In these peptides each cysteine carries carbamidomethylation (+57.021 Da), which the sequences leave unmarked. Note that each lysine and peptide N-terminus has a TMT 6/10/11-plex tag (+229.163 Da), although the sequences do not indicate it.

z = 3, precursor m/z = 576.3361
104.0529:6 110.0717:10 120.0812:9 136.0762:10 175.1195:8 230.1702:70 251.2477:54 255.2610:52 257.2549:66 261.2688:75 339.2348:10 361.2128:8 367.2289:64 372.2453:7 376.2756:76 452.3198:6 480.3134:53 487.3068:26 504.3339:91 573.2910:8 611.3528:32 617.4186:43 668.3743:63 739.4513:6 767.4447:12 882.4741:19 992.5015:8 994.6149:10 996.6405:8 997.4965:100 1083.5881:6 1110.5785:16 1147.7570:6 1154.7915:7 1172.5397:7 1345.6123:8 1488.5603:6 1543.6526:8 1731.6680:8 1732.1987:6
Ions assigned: immonium M = 104.0529, immonium H = 110.0717, tag ion = 230.1702, a1+ = 339.2348, b1+ = 367.2289, y1+ = 376.2756, a2+ = 452.3198, b2+ = 480.3134, y2-NH3+ = 487.3068, y2+ = 504.3339, b3+ = 611.3528, y3+ = 617.4186, b4+ = 668.3743, a5+ = 739.4513, b5+ = 767.4447, b6+ = 882.4741, b7+ = 997.4965, b8+ = 1110.5785
Match: HLMGVDDLLQK - confident
Modified residues: only the fixed ones
Error: +0.7 ppm
Bond coverage: 10 of 10
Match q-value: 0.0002
Order not shown by the fragments: none

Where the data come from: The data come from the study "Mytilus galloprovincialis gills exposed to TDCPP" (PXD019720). Sample origin: Mytilus galloprovincialis. The sample: run type: fraction series; material: gills; mixed conditions: control, solvent control (acetone) and TDCPP 10 µg/L at 7 and 28 days; extract: high pH reversed-phase peptide fraction; fraction: fraction 6. Peptides were generated by digestion with trypsin. The data come from LTQ Orbitrap Elite.